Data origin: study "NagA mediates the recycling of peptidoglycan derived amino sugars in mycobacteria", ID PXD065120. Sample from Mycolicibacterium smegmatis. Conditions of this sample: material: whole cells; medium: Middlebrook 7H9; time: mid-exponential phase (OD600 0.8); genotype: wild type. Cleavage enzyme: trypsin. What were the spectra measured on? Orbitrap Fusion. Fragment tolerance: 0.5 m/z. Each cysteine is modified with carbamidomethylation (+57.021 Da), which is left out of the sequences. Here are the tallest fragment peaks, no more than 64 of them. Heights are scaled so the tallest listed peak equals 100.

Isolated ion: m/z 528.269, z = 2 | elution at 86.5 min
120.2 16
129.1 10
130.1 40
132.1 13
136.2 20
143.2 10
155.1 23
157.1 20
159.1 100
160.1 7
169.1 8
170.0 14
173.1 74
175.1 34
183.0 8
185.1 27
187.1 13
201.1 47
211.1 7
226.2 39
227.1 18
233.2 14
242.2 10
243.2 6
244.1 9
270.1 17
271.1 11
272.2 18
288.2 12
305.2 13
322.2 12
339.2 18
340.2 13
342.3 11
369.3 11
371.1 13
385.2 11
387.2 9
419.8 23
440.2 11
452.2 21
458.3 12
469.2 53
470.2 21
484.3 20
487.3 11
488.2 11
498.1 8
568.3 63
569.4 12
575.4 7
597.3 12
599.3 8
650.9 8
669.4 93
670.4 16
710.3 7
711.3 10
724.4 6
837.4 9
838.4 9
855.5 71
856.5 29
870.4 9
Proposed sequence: AEWTVFFR, confident
Formula: C52H70N12O12; Calculated monoisotopic mass: 1054.5236 Da; Bonds covered: 6 of 7; Protein: Transcriptional regulator, TetR family protein (MSMEG_0712, A0QQD2); Location: 100-107; Order not fixed by the main ion series: A1-E2
Annotation: 120.2 is imm(F) | 157.1 is y1-H2O | 159.1 is imm(W) | 173.1 is a2 | 175.1 is y1 | 183.0 is b2-H2O | 201.1 is b2 | 305.2 is y2-NH3 | 322.2 is y2 | 387.2 is b3 | 469.2 is y3 | 568.3 is y4 | 569.4 is y4 iso1 | 669.4 is y5 | 670.4 is y5 iso1 | 855.5 is y6 | 856.5 is y6 iso1